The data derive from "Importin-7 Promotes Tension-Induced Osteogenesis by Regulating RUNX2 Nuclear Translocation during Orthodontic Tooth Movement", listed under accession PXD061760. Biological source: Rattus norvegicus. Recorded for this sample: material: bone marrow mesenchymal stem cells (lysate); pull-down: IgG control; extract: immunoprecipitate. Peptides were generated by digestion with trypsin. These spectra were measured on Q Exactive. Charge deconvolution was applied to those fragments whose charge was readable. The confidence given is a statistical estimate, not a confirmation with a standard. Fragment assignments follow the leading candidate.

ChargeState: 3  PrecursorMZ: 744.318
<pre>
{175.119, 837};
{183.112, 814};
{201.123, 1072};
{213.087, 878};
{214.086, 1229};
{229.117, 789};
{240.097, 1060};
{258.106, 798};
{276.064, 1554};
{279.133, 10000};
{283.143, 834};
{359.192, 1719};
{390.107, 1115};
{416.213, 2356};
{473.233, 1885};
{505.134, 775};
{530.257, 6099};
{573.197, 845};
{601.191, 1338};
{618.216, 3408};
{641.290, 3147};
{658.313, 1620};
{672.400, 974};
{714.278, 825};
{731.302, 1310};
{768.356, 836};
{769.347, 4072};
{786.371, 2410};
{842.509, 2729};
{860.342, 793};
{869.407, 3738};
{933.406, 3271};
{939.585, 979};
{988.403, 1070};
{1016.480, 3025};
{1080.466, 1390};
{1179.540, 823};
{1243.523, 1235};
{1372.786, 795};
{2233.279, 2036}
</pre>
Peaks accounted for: 359.19 y(3); 416.21 y(4); 473.23 y(5); 530.26 y(6); 658.31 y(7); 786.37 y(8); 933.41 y(9); 1080.47 y(10); 229.12 b(2); 618.22 b(5); 731.30 b(6); 860.34 b(7); 988.40 b(8); 641.29 y(7)-NH3; 768.36 y(8)-H2O; 769.35 y(8)-NH3; 869.41 y(9)-CH4SO; 1016.48 y(10)-CH4SO; 1179.54 y(11)-CH4SO; 601.19 b(5)-NH3; 714.28 b(6)-NH3; 201.12 a(2); 213.09 internal-PD; 240.10 internal-EQ-H2O; 258.11 internal-EQ; 276.06 internal-DC[Carbamidomethyl]; 390.11 internal-C[Carbamidomethyl]DN; 505.13 internal-DC[Carbamidomethyl]DN
Best hit: IDC[Carbamidomethyl]DNLEQYFM[Oxidation]QQGGGPDK - 0.99
Modified residues: carbamidomethylation on C3 and oxidation on M11
Calculated monoisotopic mass: 2229.9307 Da
Bonds covered: 13 of 18
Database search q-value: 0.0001
Organism: Rattus norvegicus
Precursor neutral mass: 2229.932 Da